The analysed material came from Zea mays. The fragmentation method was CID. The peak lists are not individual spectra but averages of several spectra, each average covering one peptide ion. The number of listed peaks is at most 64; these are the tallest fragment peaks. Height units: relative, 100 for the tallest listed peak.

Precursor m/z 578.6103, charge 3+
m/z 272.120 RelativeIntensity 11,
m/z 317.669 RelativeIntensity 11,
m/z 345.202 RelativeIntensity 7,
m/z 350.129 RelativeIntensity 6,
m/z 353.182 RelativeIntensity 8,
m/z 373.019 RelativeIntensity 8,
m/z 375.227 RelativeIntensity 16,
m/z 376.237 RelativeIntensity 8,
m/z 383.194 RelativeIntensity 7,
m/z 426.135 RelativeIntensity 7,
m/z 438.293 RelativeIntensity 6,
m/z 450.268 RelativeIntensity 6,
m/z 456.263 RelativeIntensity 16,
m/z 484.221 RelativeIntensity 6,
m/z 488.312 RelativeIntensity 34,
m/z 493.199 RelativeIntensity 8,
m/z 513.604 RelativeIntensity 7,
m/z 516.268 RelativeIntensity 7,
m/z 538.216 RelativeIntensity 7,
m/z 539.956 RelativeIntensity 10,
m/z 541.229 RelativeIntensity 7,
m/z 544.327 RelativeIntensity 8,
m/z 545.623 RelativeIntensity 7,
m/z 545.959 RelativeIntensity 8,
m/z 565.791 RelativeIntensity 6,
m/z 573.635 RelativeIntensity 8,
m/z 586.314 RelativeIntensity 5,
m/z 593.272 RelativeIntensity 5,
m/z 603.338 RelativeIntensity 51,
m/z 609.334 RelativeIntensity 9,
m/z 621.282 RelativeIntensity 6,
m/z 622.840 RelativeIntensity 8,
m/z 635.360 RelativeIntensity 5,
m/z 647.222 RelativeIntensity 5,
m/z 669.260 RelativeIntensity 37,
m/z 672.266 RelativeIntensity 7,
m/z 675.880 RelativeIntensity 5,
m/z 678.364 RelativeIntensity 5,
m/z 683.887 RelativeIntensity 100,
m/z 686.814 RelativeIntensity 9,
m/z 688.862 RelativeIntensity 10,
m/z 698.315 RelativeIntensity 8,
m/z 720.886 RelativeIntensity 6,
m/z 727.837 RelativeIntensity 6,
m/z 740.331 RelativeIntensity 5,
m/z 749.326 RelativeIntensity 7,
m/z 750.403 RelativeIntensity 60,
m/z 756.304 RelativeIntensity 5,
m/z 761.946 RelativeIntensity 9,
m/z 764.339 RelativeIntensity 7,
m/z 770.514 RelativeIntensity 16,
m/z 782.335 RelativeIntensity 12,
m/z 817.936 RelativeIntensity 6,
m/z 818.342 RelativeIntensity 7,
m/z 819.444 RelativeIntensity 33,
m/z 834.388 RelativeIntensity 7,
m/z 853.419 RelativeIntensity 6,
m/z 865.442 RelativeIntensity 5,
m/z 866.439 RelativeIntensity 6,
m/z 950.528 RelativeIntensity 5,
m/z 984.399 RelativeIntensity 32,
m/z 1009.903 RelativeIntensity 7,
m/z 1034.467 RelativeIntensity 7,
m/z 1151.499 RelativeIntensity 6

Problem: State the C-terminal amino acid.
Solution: Arginine, symbol R.

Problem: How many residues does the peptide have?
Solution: It has 15 residues.

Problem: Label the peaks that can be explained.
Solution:
mz,ion
350.129,SDF internal
375.227,y3
488.312,y4
538.216,b5
586.314,y5-17
603.338,y5
669.260,b6
750.403,y6
764.339,b7-18
782.335,b7
865.442,y7
866.439,y7 M+1
984.399,b9

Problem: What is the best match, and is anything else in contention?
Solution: DDGHIMLSDFDLSLR (99%)

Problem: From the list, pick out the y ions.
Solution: y3, y4, y5, y6 and y7.